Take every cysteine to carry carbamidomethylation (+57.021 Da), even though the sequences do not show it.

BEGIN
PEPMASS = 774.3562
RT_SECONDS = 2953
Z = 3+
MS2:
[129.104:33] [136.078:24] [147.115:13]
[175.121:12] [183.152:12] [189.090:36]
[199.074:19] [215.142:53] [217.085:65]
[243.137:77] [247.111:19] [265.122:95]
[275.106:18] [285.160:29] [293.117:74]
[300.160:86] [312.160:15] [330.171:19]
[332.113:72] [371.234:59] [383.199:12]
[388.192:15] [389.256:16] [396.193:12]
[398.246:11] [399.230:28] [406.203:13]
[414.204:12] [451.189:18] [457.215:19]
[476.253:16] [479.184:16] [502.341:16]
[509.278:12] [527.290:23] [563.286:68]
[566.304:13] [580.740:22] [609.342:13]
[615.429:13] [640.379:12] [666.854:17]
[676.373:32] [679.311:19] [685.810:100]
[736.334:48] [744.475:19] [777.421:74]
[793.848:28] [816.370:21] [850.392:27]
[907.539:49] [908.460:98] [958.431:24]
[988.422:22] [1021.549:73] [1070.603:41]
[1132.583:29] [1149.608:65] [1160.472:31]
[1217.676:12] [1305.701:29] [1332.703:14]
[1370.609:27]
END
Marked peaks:
175.121  y1 +R
679.311  y6
816.370  y7 +H
988.422  y9 +GD
1160.472  y11 +GD
580.740  y11^2+
1370.609  y13 +PI
685.810  y13^2+
736.334  y14^2+ +T
793.848  y15^2+ +D
958.431  y18^2+ +SEL
293.117  b2 +EY
406.203  b3 +L
850.392  b7
275.106  b2-H2O
388.192  b3-H2O
265.122  a2
312.160  internal-LSE-H2O
330.171  internal-LSE
383.199  internal-PIGD
136.078  Y immonium
Possible identities:
- EYLSELDTPIGDGDHGMNMAR 0.99
Monoisotopic mass: 2320.0100 Da | Precursor error: +15.8 ppm | Matched intensity: 32% | Bond coverage: 10 of 20 | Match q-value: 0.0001 | Protein match: phosphoenolpyruvate--glycerone phosphotransferase (dhaL, A0A2R8A430) | Residues: 22-42 | Neutral mass: 2320.047 Da | Order not shown by the fragments: E1-Y2, S4-L6, P9-I10, G11-D12, G13-D14, G16-A20
Probably co-isolated: LEGVQLMTISNNTK, 2+, precursor 774.42. Ions: y1 147.115, b2 243.137, b3 300.160, b4 399.230, y4 476.253, b5 527.290, y5 563.286, b6 640.379, y6 676.373, y7 777.421, y8 908.460, y9 1021.549, y10 1149.608, y12 1305.701

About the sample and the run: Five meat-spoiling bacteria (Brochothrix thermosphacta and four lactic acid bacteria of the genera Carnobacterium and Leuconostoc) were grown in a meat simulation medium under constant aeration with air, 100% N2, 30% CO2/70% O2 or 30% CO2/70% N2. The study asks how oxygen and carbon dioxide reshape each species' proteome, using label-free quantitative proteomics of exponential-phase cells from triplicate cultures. The proteins were cleaved with trypsin. For these measurements the instrument was Q Exactive HF-X and fragmentation was done by HCD.